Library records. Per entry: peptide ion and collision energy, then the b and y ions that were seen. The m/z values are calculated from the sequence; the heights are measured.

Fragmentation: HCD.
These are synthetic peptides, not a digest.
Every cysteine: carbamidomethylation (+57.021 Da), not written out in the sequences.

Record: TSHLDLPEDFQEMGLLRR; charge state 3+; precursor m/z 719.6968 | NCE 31
```text
mass=175.119;height=16 "y1"
mass=189.087;height=2 "b2"
mass=220.119;height=2 "b4++"
mass=307.708;height=1 "y5++"
mass=326.146;height=47 "b3"
mass=373.229;height=8 "y6++"
mass=439.230;height=10 "b4"
mass=501.779;height=2 "y8++"
mass=554.257;height=16 "b5"
mass=575.313;height=57 "y9++"
mass=614.410;height=2 "y5"
mass=632.827;height=14 "y10++"
mass=667.341;height=10 "b6"
mass=697.348;height=3 "y11++"
mass=745.450;height=5 "y6"
mass=745.875;height=72 "y12++"
mass=802.417;height=77 "y13++"
mass=859.930;height=100 "y14++"
mass=874.493;height=1 "y7"
mass=916.472;height=76 "y15++"
mass=985.002;height=7 "y16++"
mass=1002.551;height=2 "y8"
mass=1008.463;height=4 "b9"
mass=1028.518;height=1 "y17++"
mass=1149.620;height=2 "y9"
mass=1412.633;height=1 "b12"
```

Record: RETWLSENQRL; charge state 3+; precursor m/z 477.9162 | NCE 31
```text
mass=132.102;height=8 "y1"
mass=286.151;height=6 "b2"
mass=287.143;height=10 "b4++"
mass=288.203;height=4 "y2"
mass=387.199;height=25 "b3"
mass=416.262;height=13 "y3"
mass=530.305;height=55 "y4"
mass=573.278;height=94 "b4"
mass=659.347;height=39 "y5"
mass=686.362;height=25 "b5"
mass=746.379;height=100 "y6"
mass=773.394;height=8 "b6"
mass=859.463;height=6 "y7"
```

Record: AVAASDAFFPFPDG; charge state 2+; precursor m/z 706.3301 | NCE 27
```text
mass=171.113;height=7 "b2"
mass=242.150;height=9 "b3"
mass=288.119;height=100 "y3"
mass=313.187;height=4 "b4"
mass=400.219;height=2 "b5"
mass=435.187;height=5 "y4"
mass=515.246;height=3 "b6"
mass=532.240;height=27 "y5"
mass=586.283;height=5 "b7"
mass=679.309;height=13 "y6"
mass=733.352;height=9 "b8"
mass=826.377;height=1 "y7"
mass=880.420;height=10 "b9"
mass=977.473;height=4 "b10"
mass=1124.541;height=5 "b11"
```

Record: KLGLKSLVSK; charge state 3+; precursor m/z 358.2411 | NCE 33
```text
mass=147.113;height=40 "y1"
mass=234.145;height=100 "y2"
mass=242.186;height=8 "b2"
mass=299.208;height=8 "b3"
mass=331.216;height=6 "y6++"
mass=333.213;height=40 "y3"
mass=387.758;height=2 "y7++"
mass=412.292;height=12 "b4"
mass=416.269;height=14 "y8++"
mass=446.297;height=14 "y4"
mass=472.811;height=10 "y9++"
mass=533.329;height=42 "y5"
mass=540.387;height=6 "b5"
mass=627.419;height=4 "b6"
mass=661.424;height=16 "y6"
mass=774.508;height=2 "y7"
mass=831.530;height=8 "y8"
```

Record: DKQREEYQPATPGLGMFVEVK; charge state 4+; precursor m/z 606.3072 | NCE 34
```text
mass=147.113;height=96 "y1"
mass=244.129;height=85 "b2"
mass=246.181;height=55 "y2"
mass=311.184;height=8 "y5++"
mass=359.837;height=7 "b8+++"
mass=375.224;height=24 "y3"
mass=376.704;height=6 "y6++"
mass=449.549;height=20 "b11+++"
mass=474.292;height=47 "y4"
mass=475.222;height=6 "b7++"
mass=528.289;height=5 "b4"
mass=538.794;height=51 "y10++"
mass=539.252;height=76 "b8++"
mass=557.609;height=5 "b15+++"
mass=587.778;height=19 "b9++"
mass=621.361;height=100 "y5"
mass=623.297;height=46 "b10++"
mass=673.820;height=62 "b11++"
mass=750.857;height=42 "b13++"
mass=752.401;height=33 "y6"
mass=809.423;height=87 "y7"
mass=835.910;height=16 "b15++"
mass=922.507;height=18 "y8"
mass=949.437;height=9 "b7"
mass=979.528;height=21 "y9"
mass=1076.581;height=22 "y10"
mass=1077.496;height=48 "b8"
```

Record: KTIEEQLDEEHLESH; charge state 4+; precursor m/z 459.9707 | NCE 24
```text
mass=156.077;height=16 "y1"
mass=230.150;height=3 "b2"
mass=243.109;height=6 "y2"
mass=301.163;height=3 "b5++"
mass=311.651;height=2 "y5++"
mass=332.474;height=2 "y8+++"
mass=343.234;height=14 "b3"
mass=365.193;height=7 "b6++"
mass=370.168;height=6 "y9+++"
mass=372.151;height=3 "y3"
mass=376.172;height=5 "y6++"
mass=440.693;height=13 "y7++"
mass=472.277;height=20 "b4"
mass=485.235;height=5 "y4"
mass=498.207;height=100 "y8++"
mass=554.749;height=86 "y9++"
mass=601.319;height=15 "b5"
mass=618.778;height=7 "y10++"
mass=622.294;height=4 "y5"
mass=729.378;height=20 "b6"
mass=751.337;height=2 "y6"
mass=880.380;height=2 "y7"
```

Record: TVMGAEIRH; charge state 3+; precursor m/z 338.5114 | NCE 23
```text
mass=156.077;height=15 "y1"
mass=201.123;height=28 "b2"
mass=213.135;height=5 "y3++"
mass=312.178;height=7 "y2"
mass=313.174;height=10 "y5++"
mass=341.685;height=35 "y6++"
mass=407.205;height=78 "y7++"
mass=425.262;height=22 "y3"
mass=456.740;height=4 "y8++"
mass=554.305;height=25 "y4"
mass=625.342;height=21 "y5"
mass=682.363;height=100 "y6"
mass=813.404;height=4 "y7"
```

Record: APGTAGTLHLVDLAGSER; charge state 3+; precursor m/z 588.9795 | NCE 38
```text
mass=169.097;height=19 "b2"
mass=175.119;height=30 "y1"
mass=226.119;height=8 "b3"
mass=304.162;height=3 "y2"
mass=327.166;height=9 "b4"
mass=391.194;height=5 "y3"
mass=403.711;height=10 "b9++"
mass=448.215;height=27 "y4"
mass=480.261;height=9 "y9++"
mass=519.252;height=38 "y5"
mass=548.791;height=24 "y10++"
mass=567.301;height=2 "b12++"
mass=605.333;height=4 "y11++"
mass=632.336;height=84 "y6"
mass=655.857;height=2 "y12++"
mass=669.357;height=6 "b8"
mass=684.367;height=9 "y13++"
mass=719.886;height=9 "y14++"
mass=747.363;height=76 "y7"
mass=770.410;height=6 "y15++"
mass=798.921;height=18 "y16++"
mass=806.416;height=4 "b9"
mass=846.432;height=100 "y8"
mass=847.447;height=39 "y17++"
mass=959.516;height=75 "y9"
mass=1096.575;height=37 "y10"
mass=1209.659;height=8 "y11"
mass=1310.706;height=2 "y12"
mass=1367.728;height=3 "y13"
```